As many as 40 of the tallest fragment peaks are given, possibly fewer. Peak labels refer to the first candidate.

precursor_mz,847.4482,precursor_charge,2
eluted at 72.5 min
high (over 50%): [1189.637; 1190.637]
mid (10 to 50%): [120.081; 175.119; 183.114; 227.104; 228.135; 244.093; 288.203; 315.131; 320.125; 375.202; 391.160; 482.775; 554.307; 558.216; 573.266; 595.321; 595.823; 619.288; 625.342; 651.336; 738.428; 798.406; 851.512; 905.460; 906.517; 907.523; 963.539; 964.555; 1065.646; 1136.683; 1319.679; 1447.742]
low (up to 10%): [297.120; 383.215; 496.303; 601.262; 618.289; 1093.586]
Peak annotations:
| m/z | ion |
|---|---|
| 175.119 | y1 |
| 297.120 | b4-H2O |
| 315.131 | b4 |
| 383.215 | y3 |
| 496.303 | y4 |
| 558.216 | b6 |
| 738.428 | y6 |
| 851.512 | y7 |
| 1065.646 | y9 |
| 1136.683 | y10 |
Call: (+27.99)-GAGTNEATIIEILAHR (80%); alternatively GAGT(+27.99)NEATIIEILAHR (5%)
These differ only in where the modification sits.
Protein match: Annexin A4 isoform X1 (anxa4, A0AC58GJ28); Organism: Danio rerio

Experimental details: The sample comes from Danio rerio. Label-free proteomics of the zebrafish gastrointestinal tract to identify proteins underlying sexual dimorphism in digestion, absorption and drug metabolism. Experimental condition: material: gastrointestinal tract. Protein cleavage by trypsin. Peptides were fragmented with HCD and the spectra were recorded on Q Exactive HF.